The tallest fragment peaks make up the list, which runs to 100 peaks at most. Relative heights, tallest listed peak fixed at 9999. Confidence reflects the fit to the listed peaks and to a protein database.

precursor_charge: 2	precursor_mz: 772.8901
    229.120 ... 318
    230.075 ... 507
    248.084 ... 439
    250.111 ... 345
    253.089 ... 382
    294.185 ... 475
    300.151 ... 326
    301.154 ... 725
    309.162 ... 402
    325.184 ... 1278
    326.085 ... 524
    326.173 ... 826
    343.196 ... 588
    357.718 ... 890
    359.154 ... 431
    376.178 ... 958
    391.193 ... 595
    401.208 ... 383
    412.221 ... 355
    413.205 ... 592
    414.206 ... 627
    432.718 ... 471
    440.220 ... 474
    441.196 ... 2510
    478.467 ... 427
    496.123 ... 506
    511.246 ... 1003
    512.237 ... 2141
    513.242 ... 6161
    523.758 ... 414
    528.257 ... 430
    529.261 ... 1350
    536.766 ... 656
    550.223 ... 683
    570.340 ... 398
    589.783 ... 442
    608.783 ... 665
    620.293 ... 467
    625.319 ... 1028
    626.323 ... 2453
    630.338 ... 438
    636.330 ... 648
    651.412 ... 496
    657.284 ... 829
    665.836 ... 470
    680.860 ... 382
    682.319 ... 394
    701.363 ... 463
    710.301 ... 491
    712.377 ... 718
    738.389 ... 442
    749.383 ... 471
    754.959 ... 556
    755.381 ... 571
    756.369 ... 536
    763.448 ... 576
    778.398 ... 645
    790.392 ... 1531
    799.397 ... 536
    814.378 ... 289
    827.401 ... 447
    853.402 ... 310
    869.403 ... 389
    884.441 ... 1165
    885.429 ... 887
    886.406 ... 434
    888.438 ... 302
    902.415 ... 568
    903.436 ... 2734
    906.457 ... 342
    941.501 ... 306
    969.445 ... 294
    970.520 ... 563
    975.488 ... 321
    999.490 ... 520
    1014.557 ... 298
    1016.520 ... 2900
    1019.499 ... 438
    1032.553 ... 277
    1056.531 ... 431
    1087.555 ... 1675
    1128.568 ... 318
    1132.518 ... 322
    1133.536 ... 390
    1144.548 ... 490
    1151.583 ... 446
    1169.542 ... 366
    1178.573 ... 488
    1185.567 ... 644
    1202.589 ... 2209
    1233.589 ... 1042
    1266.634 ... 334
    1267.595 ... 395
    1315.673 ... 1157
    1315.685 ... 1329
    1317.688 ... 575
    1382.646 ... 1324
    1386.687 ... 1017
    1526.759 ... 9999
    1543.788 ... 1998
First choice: QTLDALNYLHDNK [confident]
Molecular formula: C67H105N19O23
Precursor mass error: +1.7 ppm
Explained intensity: 43%
Backbone bonds with an ion: 8 of 12
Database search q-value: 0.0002
From protein: STE20-like serine/threonine-protein kinase (SLK, Q9H2G2)
Residues: 138-150
Precursor neutral mass: 1543.766 Da
Peak identities: 513.242 (y4), 1016.520 (y8), 903.436 (y7), 441.196 (b4-NH3), 626.323 (y5), 1202.589 (y10), 512.237 (b5-NH3), 1087.555 (y9), 529.261 (b5), 325.184 (b3-H2O), 1315.673 (y11), 625.319 (b6-NH3), 511.246 (b5-H2O), 376.178 (y3), 885.429 (y7-H2O), 326.173 (b3-NH3), 1185.567 (y10-NH3), 343.196 (b3), 902.415 (b8-NH3), 999.490 (y8-NH3), 440.220 (b4-H2O), 1151.583 (b10-H2O), 738.389 (b7-H2O), 886.406 (y7-NH3), 359.154 (y3-NH3), 528.257 (int NYLH), 1267.595 (b11-NH3), 1266.634 (b11-H2O), 229.120 (int LD), 1032.553 (b9)

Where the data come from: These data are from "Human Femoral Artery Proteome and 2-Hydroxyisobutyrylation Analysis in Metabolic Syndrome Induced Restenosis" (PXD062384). Origin (species): Homo sapiens. Proteins were subjected to digestion with trypsin. Which instrument? timsTOF Pro. The peak lists were processed by MaxQuant, which moves fragments of known charge to their 1+ m/z.